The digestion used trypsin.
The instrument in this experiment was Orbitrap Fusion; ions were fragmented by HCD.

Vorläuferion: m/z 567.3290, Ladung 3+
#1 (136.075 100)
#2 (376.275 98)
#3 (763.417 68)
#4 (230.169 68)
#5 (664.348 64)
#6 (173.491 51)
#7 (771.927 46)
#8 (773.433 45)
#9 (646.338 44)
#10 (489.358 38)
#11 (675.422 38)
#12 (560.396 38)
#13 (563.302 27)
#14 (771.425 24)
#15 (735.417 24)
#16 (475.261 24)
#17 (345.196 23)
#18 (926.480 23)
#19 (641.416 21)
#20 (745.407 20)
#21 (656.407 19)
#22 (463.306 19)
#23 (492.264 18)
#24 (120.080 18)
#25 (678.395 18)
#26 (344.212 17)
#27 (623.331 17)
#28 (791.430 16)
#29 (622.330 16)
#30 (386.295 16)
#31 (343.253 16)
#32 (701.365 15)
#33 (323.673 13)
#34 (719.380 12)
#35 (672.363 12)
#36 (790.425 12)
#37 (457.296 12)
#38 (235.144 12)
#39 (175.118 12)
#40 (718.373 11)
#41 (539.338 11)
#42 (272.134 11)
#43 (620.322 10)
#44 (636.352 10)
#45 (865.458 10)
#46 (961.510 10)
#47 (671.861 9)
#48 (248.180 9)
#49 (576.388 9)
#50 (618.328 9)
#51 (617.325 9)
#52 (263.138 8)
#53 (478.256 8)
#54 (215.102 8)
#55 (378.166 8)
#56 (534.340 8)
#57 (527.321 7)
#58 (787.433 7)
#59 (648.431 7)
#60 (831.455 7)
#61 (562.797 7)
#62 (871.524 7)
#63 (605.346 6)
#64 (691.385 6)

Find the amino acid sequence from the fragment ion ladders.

Precursor at m/z 567.3290 and 3+, hence neutral mass 1698.965 Da.

Stepping through the y ions from the C-terminus, beginning from water plus a proton (19.018):
y1 376.275: +357.257 = K(+229.16)
y2 489.358: +113.083 = L/I
y3 560.396: +71.038 = A
y4 675.422: +115.026 = D
Whole peptide (MH+) minus the last y ion: 1024.55 = a gap, not read here

From the N-terminus, the b series, with one proton (1.007) as its origin:
b1 345.196: +344.189 = D with the terminal +229.16
b2 492.264: +147.068 = F
b3 563.302: +71.038 = A
b4 664.348: +101.046 = T
b5 763.417: +99.069 = V
b6 926.480: +163.063 = Y

The complement of y 675.422 lies 99.08 from b 926.480: V

The peptide (+229.16)-DFATVYVDAIK(+229.16) is the match, with a theoretical mass of 1698.960 Da. These steps cannot tell L from I.

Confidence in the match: high
Labelled peaks: 120.08: immonium F, 136.08: immonium Y, 215.10: int. VD, 230.17: whole tag, 235.14: int. VY-CO, 263.14: int. VY, 345.20: b1, 376.28: y1, 378.17: int. YVD, 489.36: y2, 492.26: b2, 560.40: y3, 563.30: b3, 636.35: a4, 646.34: b4-H2O, 664.35: b4, 675.42: y4, 678.40: y10^2+, 735.42: a5, 745.41: b5-H2O, 763.42: b5, 926.48: b6